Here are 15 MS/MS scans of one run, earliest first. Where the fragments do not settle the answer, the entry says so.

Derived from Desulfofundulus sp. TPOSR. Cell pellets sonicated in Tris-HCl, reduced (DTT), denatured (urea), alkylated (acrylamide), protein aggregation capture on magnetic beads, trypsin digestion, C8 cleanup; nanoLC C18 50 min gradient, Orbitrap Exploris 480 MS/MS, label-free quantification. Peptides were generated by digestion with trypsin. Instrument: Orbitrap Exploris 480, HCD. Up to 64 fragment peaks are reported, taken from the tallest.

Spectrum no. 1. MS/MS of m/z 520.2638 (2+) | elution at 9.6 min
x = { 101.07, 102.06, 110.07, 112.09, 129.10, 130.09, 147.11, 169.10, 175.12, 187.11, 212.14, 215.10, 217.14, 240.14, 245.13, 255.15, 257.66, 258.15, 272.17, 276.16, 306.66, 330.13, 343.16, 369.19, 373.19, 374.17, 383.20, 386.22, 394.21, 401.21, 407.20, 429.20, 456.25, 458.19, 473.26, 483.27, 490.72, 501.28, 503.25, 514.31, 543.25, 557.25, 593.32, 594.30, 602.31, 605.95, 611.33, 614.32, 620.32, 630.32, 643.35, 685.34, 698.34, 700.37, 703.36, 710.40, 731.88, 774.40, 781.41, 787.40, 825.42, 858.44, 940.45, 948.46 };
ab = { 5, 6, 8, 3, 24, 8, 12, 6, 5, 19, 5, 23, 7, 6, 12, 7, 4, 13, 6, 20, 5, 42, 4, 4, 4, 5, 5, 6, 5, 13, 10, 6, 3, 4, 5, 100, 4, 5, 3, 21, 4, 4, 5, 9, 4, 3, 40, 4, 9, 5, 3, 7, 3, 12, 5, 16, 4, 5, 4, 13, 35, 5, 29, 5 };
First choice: VDDVQPNPR
Reliability: leaning, 75%
Peaks accounted for: {"y1 +R": 175.12, "y2 +P": 272.17, "y3 +N": 386.22, "y4 +P": 483.27, "y5 +Q": 611.33, "y6 +V": 710.40, "y7 +D": 825.42, "y8 +D": 940.45, "b2 +VD": 215.10, "b3 +D": 330.13, "b4 +V": 429.20, "b5 +Q": 557.25, "y2-NH3": 255.15, "y3-NH3": 369.19, "y5-NH3": 594.30, "a2": 187.11, "a4": 401.21, "internal DVQ": 343.16, "internal DDVQ": 458.19, "imm. Q": 101.07, "imm. R-NH3": 112.09}

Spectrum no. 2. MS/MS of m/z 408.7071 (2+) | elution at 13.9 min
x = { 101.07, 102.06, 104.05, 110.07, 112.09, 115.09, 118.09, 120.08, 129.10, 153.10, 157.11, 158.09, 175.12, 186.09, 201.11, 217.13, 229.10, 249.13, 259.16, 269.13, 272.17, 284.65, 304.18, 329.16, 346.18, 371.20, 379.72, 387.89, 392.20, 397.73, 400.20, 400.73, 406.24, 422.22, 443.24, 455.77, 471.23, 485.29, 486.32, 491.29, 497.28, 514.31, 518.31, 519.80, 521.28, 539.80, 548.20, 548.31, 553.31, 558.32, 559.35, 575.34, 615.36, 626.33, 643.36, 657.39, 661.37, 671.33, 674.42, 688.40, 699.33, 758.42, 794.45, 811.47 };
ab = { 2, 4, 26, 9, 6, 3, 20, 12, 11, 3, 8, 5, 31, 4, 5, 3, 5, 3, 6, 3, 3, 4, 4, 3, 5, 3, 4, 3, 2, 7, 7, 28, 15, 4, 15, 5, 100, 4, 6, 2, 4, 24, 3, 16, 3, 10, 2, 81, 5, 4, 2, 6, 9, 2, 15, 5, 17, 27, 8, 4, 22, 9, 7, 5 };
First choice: RGDAAPMV
Reliability: fairly confident, 95%
Calculated mass: 815.3960 Da
Matched intensity: 35%
Backbone bonds with an ion: 5 of 7
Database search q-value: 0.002
Order taken from the database: R1-D3
Peaks accounted for: {"y1 +V": 118.09, "y2 +M": 249.13, "y3 +P": 346.18, "b3 +RGD": 329.16, "b4 +A": 400.20, "b5 +A": 471.23, "b6^2 +P": 284.65, "b7 +M": 699.33, "a5": 443.24, "a7": 671.33, "imm. M": 104.05, "imm. R-NH3": 112.09}

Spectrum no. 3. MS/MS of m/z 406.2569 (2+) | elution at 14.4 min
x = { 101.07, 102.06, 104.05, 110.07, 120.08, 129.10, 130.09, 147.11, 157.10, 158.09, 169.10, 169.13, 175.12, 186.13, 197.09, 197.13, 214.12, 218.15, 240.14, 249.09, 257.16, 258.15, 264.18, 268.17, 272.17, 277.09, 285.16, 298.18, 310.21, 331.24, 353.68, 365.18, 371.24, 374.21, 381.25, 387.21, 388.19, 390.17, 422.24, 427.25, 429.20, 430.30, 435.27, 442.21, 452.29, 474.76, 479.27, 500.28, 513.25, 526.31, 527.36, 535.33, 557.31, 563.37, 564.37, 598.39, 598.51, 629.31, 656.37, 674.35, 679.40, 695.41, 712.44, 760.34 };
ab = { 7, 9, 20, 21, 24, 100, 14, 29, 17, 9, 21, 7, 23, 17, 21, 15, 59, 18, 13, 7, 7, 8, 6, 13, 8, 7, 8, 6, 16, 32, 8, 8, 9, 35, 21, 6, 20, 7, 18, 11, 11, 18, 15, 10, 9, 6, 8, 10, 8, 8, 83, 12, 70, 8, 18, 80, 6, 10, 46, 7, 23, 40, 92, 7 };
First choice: VNAPVLAK
Reliability: confident, 99%
Calculated mass: 810.4963 Da
Matched intensity: 55%
Backbone bonds with an ion: 7 of 7
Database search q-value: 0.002
Order taken from the database: none
Peaks accounted for: {"y1 +K": 147.11, "y2 +A": 218.15, "y3 +L": 331.24, "y4 +V": 430.30, "y5 +P": 527.36, "y5^2": 264.18, "y6 +A": 598.39, "y7 +N": 712.44, "b2 +VN": 214.12, "b3 +A": 285.16, "y1-H2O": 129.10, "y1-NH3": 130.09, "y7-NH3": 695.41, "b2-NH3": 197.09, "b4-NH3": 365.18, "a2": 186.13, "a3": 257.16, "internal AP": 169.10, "internal PV-CO": 169.13, "internal PV": 197.13, "internal APV": 268.17, "internal PVL": 310.21, "internal APVL": 381.25}

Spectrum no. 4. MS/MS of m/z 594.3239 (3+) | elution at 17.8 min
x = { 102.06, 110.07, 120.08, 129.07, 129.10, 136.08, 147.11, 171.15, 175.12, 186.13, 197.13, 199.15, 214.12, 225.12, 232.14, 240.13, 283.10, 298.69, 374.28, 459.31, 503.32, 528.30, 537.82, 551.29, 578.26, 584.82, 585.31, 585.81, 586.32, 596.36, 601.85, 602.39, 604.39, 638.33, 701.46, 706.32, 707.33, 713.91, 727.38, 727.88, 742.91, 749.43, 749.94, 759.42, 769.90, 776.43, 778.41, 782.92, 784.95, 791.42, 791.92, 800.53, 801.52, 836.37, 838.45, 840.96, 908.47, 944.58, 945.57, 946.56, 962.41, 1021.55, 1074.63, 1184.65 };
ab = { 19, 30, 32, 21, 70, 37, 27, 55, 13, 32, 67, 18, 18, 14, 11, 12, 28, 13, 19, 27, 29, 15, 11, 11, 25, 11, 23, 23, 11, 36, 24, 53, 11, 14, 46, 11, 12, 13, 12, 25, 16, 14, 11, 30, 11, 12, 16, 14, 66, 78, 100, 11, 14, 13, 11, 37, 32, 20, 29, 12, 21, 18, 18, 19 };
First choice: VVFDRAGYIYHGRVK with an M+1 precursor
Reliability: leaning, 80%
Also possible: VVFDRAGYLYHGRVK with an M+1 precursor, doubtful, 10%
Mass alone cannot separate the I and L versions.
Peaks accounted for under the best match: {"y1 +K": 147.11, "y4 +GRV": 459.31, "y5 +H": 596.36, "y5^2": 298.69, "y6 +Y": 759.42, "y13^2": 791.42, "y14^2 +V": 840.96, "b2 +VV": 199.15, "b8": 908.47, "b9 +I": 1021.55, "y1-H2O": 129.10, "y13-NH3^2": 782.92, "b7-H2O": 727.38, "a2": 171.15, "imm. H": 110.07, "imm. F": 120.08, "imm. Y": 136.08, "y13^2 M+1": 791.92}

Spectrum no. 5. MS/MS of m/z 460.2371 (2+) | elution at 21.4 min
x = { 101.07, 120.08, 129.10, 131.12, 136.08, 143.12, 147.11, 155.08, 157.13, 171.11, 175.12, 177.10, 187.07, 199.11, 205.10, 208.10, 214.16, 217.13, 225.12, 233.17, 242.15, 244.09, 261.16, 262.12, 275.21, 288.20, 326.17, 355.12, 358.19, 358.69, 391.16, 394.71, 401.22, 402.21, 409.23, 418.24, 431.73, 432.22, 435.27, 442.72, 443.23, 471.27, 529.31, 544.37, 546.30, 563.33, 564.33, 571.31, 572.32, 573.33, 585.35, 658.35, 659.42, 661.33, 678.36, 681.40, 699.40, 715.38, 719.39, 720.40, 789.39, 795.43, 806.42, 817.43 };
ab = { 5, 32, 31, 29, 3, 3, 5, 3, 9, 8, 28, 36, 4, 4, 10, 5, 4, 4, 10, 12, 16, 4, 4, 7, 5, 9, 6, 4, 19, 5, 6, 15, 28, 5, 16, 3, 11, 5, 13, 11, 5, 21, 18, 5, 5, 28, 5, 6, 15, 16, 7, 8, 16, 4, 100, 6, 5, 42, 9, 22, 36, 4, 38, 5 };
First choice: GFGEKPER
Reliability: confident, 99%
Calculated mass: 918.4559 Da
Matched intensity: 28%
Backbone bonds with an ion: 6 of 7
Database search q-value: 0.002
Order taken from the database: P6-E7
Peaks accounted for: {"y1 +R": 175.12, "y3 +PE": 401.22, "y4 +K": 529.31, "y5 +E": 658.35, "y6 +G": 715.38, "y6^2": 358.19, "y7^2 +F": 431.73, "b2 +GF": 205.10, "b3 +G": 262.12, "b4 +E": 391.16, "a2": 177.10, "imm. F": 120.08}

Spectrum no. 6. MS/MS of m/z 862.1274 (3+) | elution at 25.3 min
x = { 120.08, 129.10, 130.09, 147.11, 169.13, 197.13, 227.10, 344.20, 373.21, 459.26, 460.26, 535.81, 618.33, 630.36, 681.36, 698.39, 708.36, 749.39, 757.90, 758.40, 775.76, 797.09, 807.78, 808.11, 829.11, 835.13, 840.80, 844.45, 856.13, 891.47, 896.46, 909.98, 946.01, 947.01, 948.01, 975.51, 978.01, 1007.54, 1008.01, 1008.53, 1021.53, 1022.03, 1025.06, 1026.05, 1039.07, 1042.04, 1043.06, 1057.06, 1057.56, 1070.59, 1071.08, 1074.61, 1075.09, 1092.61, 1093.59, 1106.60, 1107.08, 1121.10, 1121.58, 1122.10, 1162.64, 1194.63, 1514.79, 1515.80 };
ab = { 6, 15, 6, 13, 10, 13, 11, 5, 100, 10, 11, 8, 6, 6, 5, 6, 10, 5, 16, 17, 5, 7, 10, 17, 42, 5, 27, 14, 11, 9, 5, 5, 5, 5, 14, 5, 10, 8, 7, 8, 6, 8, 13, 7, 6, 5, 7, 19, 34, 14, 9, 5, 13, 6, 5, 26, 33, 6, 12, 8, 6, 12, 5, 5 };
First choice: VPFTGKHELRDAYPLGLM(ox)AVPEK
Reliability: leaning, 75%
Peaks accounted for: {"y1 +K": 147.11, "y3 +PE": 373.21, "y10": 1070.59, "y10^2": 535.81, "y17^2": 978.01, "y18^2 +K": 1042.04, "y20^2 +TG": 1121.10, "y21^2 +F": 1194.63, "b2 +VP": 197.13, "b3 +F": 344.20, "b6 +TGK": 630.36, "b8 +HE": 896.46, "b13": 1514.79, "b13^2": 757.90, "b16^2 +PLG": 891.47, "b17^2 +L": 948.01, "b18^2 +M(ox)": 1021.53, "b19^2 +A": 1057.06, "b20^2 +V": 1106.60, "y1-H2O": 129.10, "y1-NH3": 130.09, "y17-CH4SO^2": 946.01, "b13-NH3^2": 749.39, "a2": 169.13, "p-CH4SO^3": 840.80, "p-H2O^3": 856.13, "internal PE": 227.10, "imm. F": 120.08, "b13^2 M+1": 758.40, "b18^2 M+1": 1022.03, "b19^2 M+1": 1057.56, "b13 M+1": 1515.80}

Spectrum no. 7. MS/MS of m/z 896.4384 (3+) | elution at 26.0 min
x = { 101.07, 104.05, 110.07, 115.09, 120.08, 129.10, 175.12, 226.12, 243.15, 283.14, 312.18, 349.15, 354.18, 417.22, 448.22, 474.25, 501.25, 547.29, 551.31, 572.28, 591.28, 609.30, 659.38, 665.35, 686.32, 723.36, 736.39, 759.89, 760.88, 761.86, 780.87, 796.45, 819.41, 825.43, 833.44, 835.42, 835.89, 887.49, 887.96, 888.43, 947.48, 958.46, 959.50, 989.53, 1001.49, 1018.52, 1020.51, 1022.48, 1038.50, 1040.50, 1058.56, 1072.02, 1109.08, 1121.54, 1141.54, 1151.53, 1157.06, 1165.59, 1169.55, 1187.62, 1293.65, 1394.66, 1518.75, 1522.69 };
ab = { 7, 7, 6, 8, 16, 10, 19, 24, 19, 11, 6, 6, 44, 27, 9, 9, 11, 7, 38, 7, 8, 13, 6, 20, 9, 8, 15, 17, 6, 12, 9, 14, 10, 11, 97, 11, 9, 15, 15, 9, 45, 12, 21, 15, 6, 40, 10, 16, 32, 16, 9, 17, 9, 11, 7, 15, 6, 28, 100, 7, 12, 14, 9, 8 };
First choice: ELAASHPNAFMPQQFANPANPAAHR
Reliability: confident, 99%
Calculated mass: 2686.2823 Da
Matched intensity: 68%
Backbone bonds with an ion: 13 of 24
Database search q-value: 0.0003
Order taken from the database: E1-H6, P7-F10, P12-Q13, P21-A23
Peaks accounted for: {"y1 +R": 175.12, "y2 +H": 312.18, "y5 +PAA": 551.31, "y6 +N": 665.35, "y7 +A": 736.39, "y8 +P": 833.44, "y8^2": 417.22, "y9 +N": 947.48, "y9^2": 474.25, "y10 +A": 1018.52, "y11 +F": 1165.59, "y12 +Q": 1293.65, "y14 +PQ": 1518.75, "y14^2": 759.89, "b6": 609.30, "b10": 1038.50, "b11 +M": 1169.55, "b13 +PQ": 1394.66, "b14^2 +Q": 761.86, "y10-NH3": 1001.49, "y10-NH3^2": 501.25, "b10-H2O": 1020.51, "b11-H2O": 1151.53, "a11": 1141.54, "internal PQ": 226.12, "internal PNA": 283.14, "internal PQQ": 354.18, "internal PQQFAN": 686.32, "imm. Q": 101.07, "imm. M": 104.05, "imm. H": 110.07, "imm. F": 120.08}

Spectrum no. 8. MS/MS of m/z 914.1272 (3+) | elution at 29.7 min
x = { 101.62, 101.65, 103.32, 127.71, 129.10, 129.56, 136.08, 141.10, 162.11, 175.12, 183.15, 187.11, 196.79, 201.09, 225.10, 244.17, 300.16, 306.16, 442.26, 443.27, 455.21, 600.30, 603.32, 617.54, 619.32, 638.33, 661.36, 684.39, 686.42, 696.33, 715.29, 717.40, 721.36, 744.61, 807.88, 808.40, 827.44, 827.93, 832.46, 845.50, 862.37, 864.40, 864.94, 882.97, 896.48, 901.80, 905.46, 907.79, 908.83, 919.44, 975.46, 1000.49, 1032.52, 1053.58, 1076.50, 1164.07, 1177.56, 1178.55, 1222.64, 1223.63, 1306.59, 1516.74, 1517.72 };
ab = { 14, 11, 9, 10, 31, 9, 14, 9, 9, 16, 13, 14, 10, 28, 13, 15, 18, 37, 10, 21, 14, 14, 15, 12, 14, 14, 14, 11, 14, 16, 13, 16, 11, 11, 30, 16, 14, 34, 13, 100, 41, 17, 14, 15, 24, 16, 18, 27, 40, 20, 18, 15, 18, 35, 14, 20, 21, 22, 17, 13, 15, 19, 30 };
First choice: EAVIAKEHSKEPLETTIFYMDMR with an M+2 precursor
Reliability: fairly confident, 90%
Calculated mass: 2737.3455 Da
Matched intensity: 28%
Backbone bonds with an ion: 11 of 22
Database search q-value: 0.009
Order taken from the database: E1-A2, I4-E11, P12-L13, Y19-D21
Peaks accounted for: {"y1 +R": 175.12, "y2 +M": 306.16, "y5 +YMD": 715.29, "y6 +F": 862.37, "y7 +I": 975.46, "y8 +T": 1076.50, "y9 +T": 1177.56, "y10 +E": 1306.59, "y12 +PL": 1516.74, "b2 +EA": 201.09, "b3 +V": 300.16, "b11": 1222.64, "b11-NH3^2": 603.32, "p-NH3^3": 907.79, "imm. Y": 136.08, "y9 M+1": 1178.55}

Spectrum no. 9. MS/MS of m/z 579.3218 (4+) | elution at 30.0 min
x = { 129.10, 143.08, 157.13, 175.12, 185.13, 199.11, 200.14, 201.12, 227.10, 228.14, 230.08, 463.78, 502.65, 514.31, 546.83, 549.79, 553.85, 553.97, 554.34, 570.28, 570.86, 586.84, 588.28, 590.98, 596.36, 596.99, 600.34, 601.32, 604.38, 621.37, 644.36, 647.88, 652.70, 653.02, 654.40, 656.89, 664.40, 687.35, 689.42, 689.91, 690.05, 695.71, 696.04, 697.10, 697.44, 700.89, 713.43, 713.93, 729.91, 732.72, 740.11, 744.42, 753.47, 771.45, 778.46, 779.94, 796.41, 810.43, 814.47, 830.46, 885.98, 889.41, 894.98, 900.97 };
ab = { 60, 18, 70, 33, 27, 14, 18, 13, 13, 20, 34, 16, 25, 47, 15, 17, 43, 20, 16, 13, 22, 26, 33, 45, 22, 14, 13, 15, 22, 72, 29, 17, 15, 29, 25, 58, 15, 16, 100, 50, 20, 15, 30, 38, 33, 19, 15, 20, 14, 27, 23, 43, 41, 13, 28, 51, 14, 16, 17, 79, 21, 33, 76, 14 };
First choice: KAMDAAVSDLATITGQRPVITR
Reliability: fairly confident, 90%
Calculated mass: 2313.2475 Da
Matched intensity: 21%
Backbone bonds with an ion: 9 of 21
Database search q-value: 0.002
Order taken from the database: K1-A2, M3-A6, S8-D9, T12-I13, G15-T21
Peaks accounted for: {"y1 +R": 175.12, "y8^2": 463.78, "y9^2 +T": 514.31, "y11^2 +TI": 621.37, "y12^2 +A": 656.89, "y13^2 +L": 713.43, "y15^2 +SD": 814.47, "b2 +KA": 200.14, "b6": 588.28, "b7 +V": 687.35, "b9 +SD": 889.41, "y12-H2O^2": 647.88, "y13^2 M+1": 713.93}

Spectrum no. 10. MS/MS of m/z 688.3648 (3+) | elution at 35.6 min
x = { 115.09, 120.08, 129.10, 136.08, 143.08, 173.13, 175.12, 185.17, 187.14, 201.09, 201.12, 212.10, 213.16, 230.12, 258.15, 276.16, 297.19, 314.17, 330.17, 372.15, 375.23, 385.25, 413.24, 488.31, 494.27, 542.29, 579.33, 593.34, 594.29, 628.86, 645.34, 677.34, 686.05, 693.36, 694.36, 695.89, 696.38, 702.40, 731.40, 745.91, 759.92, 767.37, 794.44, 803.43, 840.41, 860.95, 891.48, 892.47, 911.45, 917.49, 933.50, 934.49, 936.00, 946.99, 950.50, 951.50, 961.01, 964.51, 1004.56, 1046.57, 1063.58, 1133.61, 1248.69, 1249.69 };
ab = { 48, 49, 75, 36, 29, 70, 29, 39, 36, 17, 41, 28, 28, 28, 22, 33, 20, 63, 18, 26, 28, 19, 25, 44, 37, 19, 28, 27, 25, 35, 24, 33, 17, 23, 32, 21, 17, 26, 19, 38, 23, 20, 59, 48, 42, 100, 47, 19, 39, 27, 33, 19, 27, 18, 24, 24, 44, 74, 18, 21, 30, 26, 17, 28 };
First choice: AASIDSGAAAGKLDELVAFTR
Reliability: confident, 99%
Calculated mass: 2062.0695 Da
Matched intensity: 36%
Backbone bonds with an ion: 13 of 20
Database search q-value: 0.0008
Order taken from the database: G11-K12, D14-L16, A18-T20
Peaks accounted for: {"y1 +R": 175.12, "y4 +AFT": 494.27, "y5 +V": 593.34, "y8 +DEL": 950.50, "y9 +L": 1063.58, "y11 +GK": 1248.69, "y13^2 +AA": 695.89, "y14^2 +A": 731.40, "y15^2 +G": 759.92, "y16^2 +S": 803.43, "y17^2 +D": 860.95, "y18^2 +I": 917.49, "y19^2 +S": 961.01, "b2 +AA": 143.08, "b3 +S": 230.12, "y9-NH3": 1046.57, "y16-H2O^2": 794.44, "b3-H2O": 212.10, "a2": 115.09, "internal ELVA": 413.24, "imm. F": 120.08, "y8 M+1": 951.50}

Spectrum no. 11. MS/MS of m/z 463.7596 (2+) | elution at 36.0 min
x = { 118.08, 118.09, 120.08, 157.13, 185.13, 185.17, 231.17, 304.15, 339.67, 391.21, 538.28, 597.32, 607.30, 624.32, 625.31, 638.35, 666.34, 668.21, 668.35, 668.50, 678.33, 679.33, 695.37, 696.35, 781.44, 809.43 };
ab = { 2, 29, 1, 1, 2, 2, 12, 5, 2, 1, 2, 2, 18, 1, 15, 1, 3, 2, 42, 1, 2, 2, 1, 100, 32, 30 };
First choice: RFSFSALV
Reliability: confident, 99%
Calculated mass: 925.5022 Da
Matched intensity: 96%
Backbone bonds with an ion: 5 of 7
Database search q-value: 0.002
Order taken from the database: R1-S3
Peaks accounted for: {"y1 +V": 118.09, "y2 +L": 231.17, "b3 +RFS": 391.21, "b4 +F": 538.28, "b5 +S": 625.31, "b6 +A": 696.35, "b7 +L": 809.43, "b5-H2O": 607.30, "b5-H2O^2": 304.15, "b6-H2O": 678.33, "b6-NH3": 679.33, "b6-H2O^2": 339.67, "a5": 597.32, "a6": 668.35, "a7": 781.44, "internal AL-CO": 157.13, "internal AL": 185.13, "imm. F": 120.08}

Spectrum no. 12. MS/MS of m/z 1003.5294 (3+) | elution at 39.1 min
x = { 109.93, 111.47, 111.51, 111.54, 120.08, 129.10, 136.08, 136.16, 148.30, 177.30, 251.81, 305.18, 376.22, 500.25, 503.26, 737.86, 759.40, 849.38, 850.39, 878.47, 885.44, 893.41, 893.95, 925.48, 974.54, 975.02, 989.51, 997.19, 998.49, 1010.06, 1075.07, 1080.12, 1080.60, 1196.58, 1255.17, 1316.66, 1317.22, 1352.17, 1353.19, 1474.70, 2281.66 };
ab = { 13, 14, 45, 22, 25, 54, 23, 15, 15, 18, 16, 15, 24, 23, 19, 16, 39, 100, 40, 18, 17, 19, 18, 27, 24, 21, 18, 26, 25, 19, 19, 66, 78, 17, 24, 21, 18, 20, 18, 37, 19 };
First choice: RVEDSFDPIRLGGIGHVVAQQVEEATGK with an M+1 precursor
Reliability: fairly confident, 85%
Calculated mass: 3006.5523 Da
Matched intensity: 40%
Backbone bonds with an ion: 7 of 27
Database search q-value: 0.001
Order taken from the database: R1-D4, S5-D7, P8-I9, R10-V18, Q20-E24, T26-K28
Peaks accounted for: {"y3 +TGK": 305.18, "y4 +A": 376.22, "y19^2": 975.02, "y21^2 +PI": 1080.12, "b4": 500.25, "b7 +SFD": 849.38, "b18^2": 974.54, "b19^2 +A": 1010.06, "b24^2": 1316.66, "b25^2 +A": 1352.17, "y1-H2O": 129.10, "p-H2O^3": 997.19, "imm. F": 120.08}

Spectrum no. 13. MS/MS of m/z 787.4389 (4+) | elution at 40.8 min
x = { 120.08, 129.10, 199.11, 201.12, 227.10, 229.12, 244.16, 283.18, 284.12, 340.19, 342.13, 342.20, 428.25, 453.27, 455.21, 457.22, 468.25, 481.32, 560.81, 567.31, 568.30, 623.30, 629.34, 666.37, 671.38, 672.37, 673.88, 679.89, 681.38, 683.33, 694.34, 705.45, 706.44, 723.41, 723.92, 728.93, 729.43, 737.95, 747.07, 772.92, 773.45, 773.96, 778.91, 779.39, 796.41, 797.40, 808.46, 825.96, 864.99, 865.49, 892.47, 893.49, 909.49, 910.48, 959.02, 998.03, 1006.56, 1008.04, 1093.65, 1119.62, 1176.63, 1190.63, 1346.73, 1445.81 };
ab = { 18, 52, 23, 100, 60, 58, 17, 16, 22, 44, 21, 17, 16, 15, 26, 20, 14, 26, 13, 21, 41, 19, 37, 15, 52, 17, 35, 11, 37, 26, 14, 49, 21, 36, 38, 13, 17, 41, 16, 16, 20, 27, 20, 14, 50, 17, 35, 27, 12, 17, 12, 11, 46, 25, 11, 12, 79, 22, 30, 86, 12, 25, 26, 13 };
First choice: no peptide assigned

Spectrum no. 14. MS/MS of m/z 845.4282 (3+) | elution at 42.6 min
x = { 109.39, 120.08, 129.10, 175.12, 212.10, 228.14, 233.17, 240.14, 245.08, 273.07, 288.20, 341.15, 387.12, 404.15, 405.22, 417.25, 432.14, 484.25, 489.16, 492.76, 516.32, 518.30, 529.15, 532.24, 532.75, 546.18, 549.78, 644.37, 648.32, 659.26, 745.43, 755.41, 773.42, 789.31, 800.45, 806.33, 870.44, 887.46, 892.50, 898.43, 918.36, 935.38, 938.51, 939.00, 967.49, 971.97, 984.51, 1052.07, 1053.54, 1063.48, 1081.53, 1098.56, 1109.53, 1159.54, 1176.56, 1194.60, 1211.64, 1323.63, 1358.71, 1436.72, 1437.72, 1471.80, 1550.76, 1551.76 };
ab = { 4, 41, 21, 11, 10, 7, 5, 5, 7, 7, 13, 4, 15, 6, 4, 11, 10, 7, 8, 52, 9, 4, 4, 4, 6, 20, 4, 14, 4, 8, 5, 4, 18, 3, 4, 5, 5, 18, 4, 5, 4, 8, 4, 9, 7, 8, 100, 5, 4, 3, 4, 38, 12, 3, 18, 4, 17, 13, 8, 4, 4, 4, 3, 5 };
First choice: not identified

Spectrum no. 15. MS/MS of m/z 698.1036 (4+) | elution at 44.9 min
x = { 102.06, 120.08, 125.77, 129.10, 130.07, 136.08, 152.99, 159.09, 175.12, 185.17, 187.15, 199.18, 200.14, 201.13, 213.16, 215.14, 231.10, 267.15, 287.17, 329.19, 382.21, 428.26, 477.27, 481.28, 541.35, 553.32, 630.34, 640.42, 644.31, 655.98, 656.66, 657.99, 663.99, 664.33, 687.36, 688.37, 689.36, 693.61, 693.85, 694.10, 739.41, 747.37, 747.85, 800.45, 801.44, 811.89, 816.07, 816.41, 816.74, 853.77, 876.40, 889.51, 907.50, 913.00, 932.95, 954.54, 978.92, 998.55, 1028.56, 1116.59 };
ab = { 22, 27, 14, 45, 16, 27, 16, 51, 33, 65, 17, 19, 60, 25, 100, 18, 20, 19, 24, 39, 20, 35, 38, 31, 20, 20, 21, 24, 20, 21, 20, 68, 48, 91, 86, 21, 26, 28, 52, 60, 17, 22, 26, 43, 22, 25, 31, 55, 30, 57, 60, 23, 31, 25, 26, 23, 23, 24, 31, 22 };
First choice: ETIARPGVTLEEAIENIDIGGPAMVR, carrying a calcium ion in place of two protons (+37.947 Da) at an undetermined site
Reliability: tentative, 40%
Peaks accounted for: {"y1 +R": 175.12, "y5^2": 287.17, "y6 +G": 630.34, "y7 +G": 687.36, "y8 +I": 800.45, "y10 +ID": 1028.56, "y14^2": 747.37, "y15^2 +E": 811.89, "y16^2 +E": 876.40, "y17^2 +L": 932.95, "y23^3": 816.07, "y24^3 +I": 853.77, "b2 +ET": 231.10, "b5-H2O": 553.32, "b9-H2O": 907.50, "a1": 102.06, "p-H2O^4": 693.61, "p-NH3^4": 693.85, "p-NH3^4 M+1": 694.10, "y23^3 M+1": 816.41}